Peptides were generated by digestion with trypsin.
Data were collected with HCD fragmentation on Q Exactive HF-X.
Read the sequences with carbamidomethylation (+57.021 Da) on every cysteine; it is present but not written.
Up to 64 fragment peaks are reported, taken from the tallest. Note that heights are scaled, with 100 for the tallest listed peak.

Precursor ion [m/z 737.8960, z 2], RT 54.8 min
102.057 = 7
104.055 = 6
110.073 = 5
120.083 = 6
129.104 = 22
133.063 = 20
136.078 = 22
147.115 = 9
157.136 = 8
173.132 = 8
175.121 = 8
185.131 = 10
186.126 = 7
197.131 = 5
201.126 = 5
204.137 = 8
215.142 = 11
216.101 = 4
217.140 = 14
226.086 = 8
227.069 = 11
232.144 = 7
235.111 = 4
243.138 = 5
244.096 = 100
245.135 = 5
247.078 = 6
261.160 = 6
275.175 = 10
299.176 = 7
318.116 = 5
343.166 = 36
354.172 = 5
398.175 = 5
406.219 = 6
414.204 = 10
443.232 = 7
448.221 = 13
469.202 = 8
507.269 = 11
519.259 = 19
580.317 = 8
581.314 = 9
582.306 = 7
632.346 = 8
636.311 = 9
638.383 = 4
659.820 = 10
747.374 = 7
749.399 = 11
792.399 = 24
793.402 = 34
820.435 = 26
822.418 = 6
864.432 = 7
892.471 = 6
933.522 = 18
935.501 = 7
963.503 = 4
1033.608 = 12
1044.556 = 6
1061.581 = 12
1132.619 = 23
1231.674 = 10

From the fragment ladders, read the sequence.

Since the precursor at m/z 737.8960 has charge 2+, its neutral mass is 1473.777 Da.

y series, reading in from the C-terminus, initial value water plus a proton (19.018):
y1 147.115: +128.097 = K
y2 204.137: +57.022 = G
y3 275.175: +71.038 = A
y4 406.219: +131.044 = M
y5 507.269: +101.050 = T
y6 636.311: +129.042 = E
y7 749.399: +113.088 = L/I
y8 820.435: +71.036 = A
y9 933.522: +113.087 = L/I
y10 1061.581: +128.059 = Q
y11 1132.619: +71.038 = A
The last y ion falls 342.17 short of MH+, which corresponds to a gap consistent with R + W

b ladder as read from the N-terminus, with a proton (1.007) as the base:
b2 244.096: +243.089 = a gap consistent with D + Q, or E + N, or G + W
b3 343.166: +99.070 = V
b4 414.204: +71.038 = A

The steps fix <243.089>VAQLALETMAGK, where a mass stands for residues that they leave open. I and L are not distinguished.

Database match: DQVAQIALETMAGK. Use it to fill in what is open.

Gap 243.089 -> DQ (243.086)
Calculated mass 1473.750 Da; observed 1473.777 Da.

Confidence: 0.99
Annotated peaks:
y1 147.115
y2 204.137
y3 275.175
y4 406.219
y5 507.269
y6 636.311
y7 749.399
y8 820.435
y9 933.522
y10 1061.581
y11 1132.619
b2 244.096
b3 343.166
b4 414.204
y1-H2O 129.104
y2-H2O 186.126
y10-NH3 1044.556
b2-H2O 226.086
b2-NH3 227.069
a2 216.101
int. IA-CO 157.136
int. IA 185.131
int. LE-CO 215.142
int. LE 243.138
int. QVA 299.176
immonium E 102.057
immonium M 104.055